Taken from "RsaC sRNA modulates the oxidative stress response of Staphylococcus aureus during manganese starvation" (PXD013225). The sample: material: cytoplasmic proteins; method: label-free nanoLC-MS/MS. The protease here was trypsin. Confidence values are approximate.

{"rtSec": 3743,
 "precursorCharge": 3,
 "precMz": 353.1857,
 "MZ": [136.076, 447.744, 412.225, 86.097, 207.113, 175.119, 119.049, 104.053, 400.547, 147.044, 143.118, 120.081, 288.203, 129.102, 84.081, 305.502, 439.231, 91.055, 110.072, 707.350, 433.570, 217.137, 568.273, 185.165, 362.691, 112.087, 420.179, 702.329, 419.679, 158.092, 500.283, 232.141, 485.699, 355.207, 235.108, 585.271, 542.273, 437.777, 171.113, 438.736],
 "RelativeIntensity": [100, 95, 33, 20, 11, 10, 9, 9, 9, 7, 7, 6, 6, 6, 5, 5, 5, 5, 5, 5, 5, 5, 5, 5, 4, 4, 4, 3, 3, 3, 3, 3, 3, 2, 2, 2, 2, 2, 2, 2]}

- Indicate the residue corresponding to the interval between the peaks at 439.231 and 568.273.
  Observed difference: 129.042. Matching residue: glutamate (E). Residue mass: 129.043.

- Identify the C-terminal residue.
  Arginine (R).

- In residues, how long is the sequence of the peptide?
  Its length is 8 residues.

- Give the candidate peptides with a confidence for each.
  1. YAVREYTR, 0.99

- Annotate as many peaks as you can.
  imm. Y: 136.076
y7^2+: 447.744
y6^2+: 412.225
a2: 207.113
y1: 175.119
int AV-28: 143.118
y3: 439.231
y5-17: 707.350
y4: 568.273
y5^2+: 362.691
imm. R-17: 112.087
y1-17: 158.092
b2: 235.108
int AV: 171.113
y7-18^2+: 438.736